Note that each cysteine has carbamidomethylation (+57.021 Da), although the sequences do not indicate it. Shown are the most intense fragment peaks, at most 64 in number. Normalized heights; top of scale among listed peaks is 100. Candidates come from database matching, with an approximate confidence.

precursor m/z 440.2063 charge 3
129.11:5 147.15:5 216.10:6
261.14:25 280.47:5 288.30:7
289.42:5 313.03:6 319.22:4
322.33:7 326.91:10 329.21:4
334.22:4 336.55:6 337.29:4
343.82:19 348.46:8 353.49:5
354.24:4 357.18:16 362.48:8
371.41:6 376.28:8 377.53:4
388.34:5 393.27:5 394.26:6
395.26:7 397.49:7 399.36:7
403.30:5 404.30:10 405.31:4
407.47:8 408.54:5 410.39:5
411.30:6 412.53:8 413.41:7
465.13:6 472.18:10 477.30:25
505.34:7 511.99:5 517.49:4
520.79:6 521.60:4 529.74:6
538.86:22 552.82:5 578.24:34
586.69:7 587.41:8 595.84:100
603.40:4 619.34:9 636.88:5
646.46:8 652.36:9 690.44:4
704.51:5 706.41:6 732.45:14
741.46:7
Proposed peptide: GANFHDVTTDNK [confident]
Modified residues: none | Formula: C55H83N17O21 | Calculated mass: 1317.5949 Da | Share of listed intensity explained: 39% | Stretches of unproven order: G1-A2, F4-V7
Annotated peaks:
| m/z | ion |
|---|---|
| 147.15 | y1 |
| 261.14 | y2 |
| 376.28 | y3 |
| 477.30 | y4 |
| 578.24 | y5 |
| 538.86 | y9++ |
| 595.84 | y10++ |
| 741.46 | b7 |
| 472.18 | b9++ |

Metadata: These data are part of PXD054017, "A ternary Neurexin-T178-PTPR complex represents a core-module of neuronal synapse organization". The study's record names Mus musculus and Rattus norvegicus. Recorded for this sample: material: brain membrane fraction; treatment: affinity purification with anti-NRX1-3; method: Orbitrap Elite, CID top10. Enzymatic digestion was performed using trypsin. Fragment masses are of low resolution, good to about 0.5 m/z.